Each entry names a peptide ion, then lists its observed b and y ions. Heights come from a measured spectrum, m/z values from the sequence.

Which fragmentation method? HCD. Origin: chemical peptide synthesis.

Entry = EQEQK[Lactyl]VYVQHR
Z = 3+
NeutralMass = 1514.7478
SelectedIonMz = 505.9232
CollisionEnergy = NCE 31
n             m/z           intensidad    asignación
1             1129.6113     0.01          y8
2             1001.5527     0.06          y7
3             814.3941      0.05          b6
4             801.4366      0.26          y6
5             715.3257      0.05          b5
6             702.3682      1.00          y5
7             629.8306      0.13          y9++
8             565.3093      0.16          y8++
9             539.3049      0.62          y4
10            515.2096      0.05          b4
11            501.2800      0.25          y7++
12            489.2324      0.21          b7++
13            440.2365      0.65          y3
14            401.2219      0.17          y6++
15            358.1665      0.04          b5++
16            351.6877      0.24          y5++
17            312.1779      0.27          y2
18            270.1561      0.12          y4++
19            258.1085      0.18          b2
20            175.1190      0.61          y1
//

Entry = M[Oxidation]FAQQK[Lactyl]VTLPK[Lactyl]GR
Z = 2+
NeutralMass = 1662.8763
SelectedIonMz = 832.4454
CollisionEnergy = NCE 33
n             m/z           intensidad    asignación
1             1369.7798     0.21          y11
2             1298.7427     0.35          y10
3             1170.6841     0.36          y9
4             1042.6255     0.45          y8
5             921.4499      0.03          b7
6             842.5094      0.59          y7
7             822.3815      0.05          b6
8             743.4410      0.69          y6
9             642.3933      0.22          y5
10            622.2654      0.06          b5
11            529.3093      1.00          y4
12            494.2068      0.08          b4
13            432.2565      0.03          y3
14            366.1482      0.34          b3
15            295.1111      0.35          b2
16            232.1404      0.09          y2
17            175.1190      0.11          y1
//

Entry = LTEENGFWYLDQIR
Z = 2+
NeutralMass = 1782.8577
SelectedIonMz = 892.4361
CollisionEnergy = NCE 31
n             m/z           intensidad    asignación
1             1670.7809     0.04          y13
2             1569.7333     0.01          y12
3             1440.6907     0.01          y11
4             1311.6481     0.54          y10
5             1197.6051     0.52          y9
6             1140.5836     0.49          y8
7             993.5153      1.00          y7
8             807.4359      0.56          y6
9             644.3726      0.48          y5
10            587.2672      0.03          b5
11            531.2885      0.40          y4
12            473.2242      0.05          b4
13            416.2616      0.29          y3
14            344.1816      0.07          b3
15            288.2030      0.13          y2
16            215.1390      0.23          b2
17            175.1190      0.16          y1
//

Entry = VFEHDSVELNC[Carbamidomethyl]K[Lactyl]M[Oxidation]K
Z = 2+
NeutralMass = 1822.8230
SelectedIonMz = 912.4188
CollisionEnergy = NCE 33
n             m/z           intensidad    asignación
1             1170.5426     0.33          b10
2             1056.4996     0.33          b9
3             943.4156      0.87          b8
4             814.3730      0.42          b7
5             715.3046      0.66          b6
6             628.2725      1.00          b5
7             513.2456      0.46          b4
8             494.2643      0.36          y3
9             294.1482      0.75          y2
10            247.1441      0.58          b2
11            147.1128      0.26          y1
//

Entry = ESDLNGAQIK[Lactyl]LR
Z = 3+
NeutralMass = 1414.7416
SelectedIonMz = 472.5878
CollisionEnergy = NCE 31
n             m/z           intensidad    asignación
1             1084.6473     0.01          y9
2             971.5632      0.01          y8
3             928.4371      0.01          b9
4             857.5203      0.06          y7
5             815.3530      0.03          b8
6             800.4988      0.05          y6
7             729.4617      0.60          y5
8             687.2944      0.08          b7
9             616.2573      0.12          b6
10            601.4032      0.88          y4
11            600.3408      0.01          y10++
12            559.2358      0.02          b5
13            488.3191      1.00          y3
14            445.1929      0.07          b4
15            365.2345      0.01          y5++
16            332.1089      0.05          b3
17            301.2052      0.09          y4++
18            288.2030      0.47          y2
19            244.6632      0.12          y3++
20            217.0819      0.03          b2
21            175.1190      0.99          y1
//